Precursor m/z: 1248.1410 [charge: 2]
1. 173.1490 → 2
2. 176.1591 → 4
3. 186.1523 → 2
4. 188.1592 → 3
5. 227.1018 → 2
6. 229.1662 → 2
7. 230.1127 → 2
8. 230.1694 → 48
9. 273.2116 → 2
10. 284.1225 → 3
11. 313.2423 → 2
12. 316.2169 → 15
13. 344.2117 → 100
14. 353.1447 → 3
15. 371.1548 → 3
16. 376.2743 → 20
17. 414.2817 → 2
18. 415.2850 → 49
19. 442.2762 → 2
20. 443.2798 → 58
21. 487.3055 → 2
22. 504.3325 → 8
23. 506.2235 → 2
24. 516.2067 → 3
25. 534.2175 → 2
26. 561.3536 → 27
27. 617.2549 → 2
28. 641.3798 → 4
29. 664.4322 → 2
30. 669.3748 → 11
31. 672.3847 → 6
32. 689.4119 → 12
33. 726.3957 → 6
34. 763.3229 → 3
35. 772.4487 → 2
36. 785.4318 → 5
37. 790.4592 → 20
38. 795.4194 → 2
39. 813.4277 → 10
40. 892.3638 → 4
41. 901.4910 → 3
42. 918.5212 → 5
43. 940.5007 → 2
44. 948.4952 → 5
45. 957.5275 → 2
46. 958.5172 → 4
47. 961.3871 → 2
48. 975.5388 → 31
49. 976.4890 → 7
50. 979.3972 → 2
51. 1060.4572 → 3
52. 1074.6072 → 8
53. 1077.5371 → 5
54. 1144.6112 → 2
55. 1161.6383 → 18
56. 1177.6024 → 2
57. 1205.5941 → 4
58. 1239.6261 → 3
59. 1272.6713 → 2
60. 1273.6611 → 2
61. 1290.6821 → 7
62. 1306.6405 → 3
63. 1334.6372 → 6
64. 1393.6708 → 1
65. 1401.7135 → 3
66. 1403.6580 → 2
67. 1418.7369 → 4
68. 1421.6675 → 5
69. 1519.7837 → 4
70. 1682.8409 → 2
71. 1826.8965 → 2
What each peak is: y1 (376.2743), y2 (504.3325), y3 (561.3536), y4 (689.4119), y5 (790.4592), y6 (918.5212), y7 (975.5388), y8 (1074.6072), y9 (1161.6383), y10 (1290.6821), y11 (1418.7369), y12 (1519.7837), y13 (1682.8409), y15 (1826.8965), b1 (344.2117), b2 (443.2798), b4 (669.3748), b5 (726.3957), b6 (813.4277), b7 (976.4890), b8 (1077.5371), b9 (1205.5941), b10 (1334.6372), b11 (1421.6675), y2-17 (487.3055), y4-17 (672.3847), y5-18 (772.4487), y6-17 (901.4910), y7-18 (957.5275), y7-17 (958.5172), y9-17 (1144.6112), y10-18 (1272.6713), y10-17 (1273.6611), y11-17 (1401.7135), b6-18 (795.4194), b11-18 (1403.6580), a1 (316.2169), a2 (415.2850), a4 (641.3798), a6 (785.4318), a7 (948.4952), a9 (1177.6024), a10 (1306.6405), a11 (1393.6708), precursor-17(2+) (1239.6261), int. PE (227.1018), int. TQ (230.1127), int. PEG (284.1225), int. PEGS (371.1548), int. PEGSY (534.2175), whole tag (230.1694)
Possible peptides:
1) (+229.16)-NVPEGSYTQESVGQTQGQK(+229.16) | almost certain, 99%
Chemical formula: C100[13C]8H173N27[15N]2O38
Intensity explained: 92%
Bonds covered: 17 of 18
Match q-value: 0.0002
Measured neutral mass: 2494.267 Da

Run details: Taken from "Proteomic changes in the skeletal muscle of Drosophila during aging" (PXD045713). Organism(s): Drosophila melanogaster. Protein cleavage by trypsin. Mass spectrometer: Orbitrap Fusion. Fragmentation method: HCD.